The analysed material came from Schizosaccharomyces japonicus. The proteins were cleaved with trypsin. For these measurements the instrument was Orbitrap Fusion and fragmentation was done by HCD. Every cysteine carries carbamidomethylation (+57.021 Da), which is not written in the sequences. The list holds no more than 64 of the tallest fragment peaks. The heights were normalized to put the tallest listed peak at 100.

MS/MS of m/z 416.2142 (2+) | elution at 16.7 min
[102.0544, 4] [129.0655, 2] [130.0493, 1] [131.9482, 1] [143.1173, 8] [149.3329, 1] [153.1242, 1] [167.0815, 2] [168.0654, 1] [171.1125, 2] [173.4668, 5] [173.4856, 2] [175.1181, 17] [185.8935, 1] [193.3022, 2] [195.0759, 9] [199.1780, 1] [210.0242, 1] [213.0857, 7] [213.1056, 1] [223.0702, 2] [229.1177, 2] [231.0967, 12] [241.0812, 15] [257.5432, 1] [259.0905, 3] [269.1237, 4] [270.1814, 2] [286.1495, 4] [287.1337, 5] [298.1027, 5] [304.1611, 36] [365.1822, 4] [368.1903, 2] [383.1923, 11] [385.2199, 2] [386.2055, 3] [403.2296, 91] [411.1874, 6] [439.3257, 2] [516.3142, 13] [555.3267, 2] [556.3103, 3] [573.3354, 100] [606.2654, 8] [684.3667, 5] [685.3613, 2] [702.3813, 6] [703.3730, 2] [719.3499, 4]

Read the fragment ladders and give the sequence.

Precursor m/z 416.2142 at 2+ works out to 830.414 Da neutral mass.

y series from the C-terminal end, starting value H2O + H+ (19.018):
y1 175.1181: +156.1003 = R
y2 304.1611: +129.0430 = E
y3 403.2296: +99.0685 = V
y4 516.3142: +113.0846 = L/I
y5 573.3354: +57.0212 = G
y6 702.3813: +129.0459 = E
From: last y ion; to: whole peptide (MH+); difference: 129.04 = E

Answer: the peptide is EEGLVER, with calculated mass 830.413 Da. The steps do not tell L from I, so the letters chosen there are not shown by the ladders.

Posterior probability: 0.99
Fragment assignments: {"175.1181": "y1+ +R", "304.1611": "y2+ +E", "403.2296": "y3+ +V", "516.3142": "y4+ +L", "573.3354": "y5+ +G", "702.3813": "y6+ +E", "259.0905": "b2+ +EE", "286.1495": "y2-H2O+", "287.1337": "y2-NH3+", "385.2199": "y3-H2O+", "386.2055": "y3-NH3+", "555.3267": "y5-H2O+", "556.3103": "y5-NH3+", "684.3667": "y6-H2O+", "241.0812": "b2-H2O+", "298.1027": "b3-H2O+", "411.1874": "b4-H2O+", "102.0544": "a1+", "231.0967": "a2+", "143.1173": "int(GL-CO)", "171.1125": "int(GL)", "229.1177": "int(VE)", "270.1814": "int(GLV)"}